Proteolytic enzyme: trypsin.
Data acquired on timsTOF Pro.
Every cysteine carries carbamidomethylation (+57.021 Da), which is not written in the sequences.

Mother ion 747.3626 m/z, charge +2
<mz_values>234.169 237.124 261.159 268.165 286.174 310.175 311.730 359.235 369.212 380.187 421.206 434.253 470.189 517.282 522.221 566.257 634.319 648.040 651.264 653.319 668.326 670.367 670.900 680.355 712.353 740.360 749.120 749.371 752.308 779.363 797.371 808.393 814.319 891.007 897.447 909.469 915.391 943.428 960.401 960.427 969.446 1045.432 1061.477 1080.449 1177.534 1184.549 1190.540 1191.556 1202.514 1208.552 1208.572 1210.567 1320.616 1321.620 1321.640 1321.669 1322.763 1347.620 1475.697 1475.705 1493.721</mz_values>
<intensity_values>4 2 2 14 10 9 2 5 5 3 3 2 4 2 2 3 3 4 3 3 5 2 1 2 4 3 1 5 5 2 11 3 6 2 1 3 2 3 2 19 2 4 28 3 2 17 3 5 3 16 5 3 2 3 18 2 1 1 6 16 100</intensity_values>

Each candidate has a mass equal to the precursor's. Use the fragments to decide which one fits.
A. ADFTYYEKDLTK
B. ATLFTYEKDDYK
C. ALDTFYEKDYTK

Answer: B
Number of matched b and y ions: 1 for A, 10 for B and 1 for C.

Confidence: secure, 99%
Annotation: 1493.721 (precursor); 1061.477 (y8); 960.427 (y7); 1321.640 (y10); 1184.549 (b10); 1208.552 (y9); 268.165 (b3-H2O); 797.371 (y6); 286.174 (b3); 310.175 (y2); 668.326 (y5); 421.206 (int(YEK)); 808.393 (b7-H2O); 1190.540 (y9-H2O); 779.363 (y6-H2O); 522.221 (y4-H2O); 1347.620 (b11)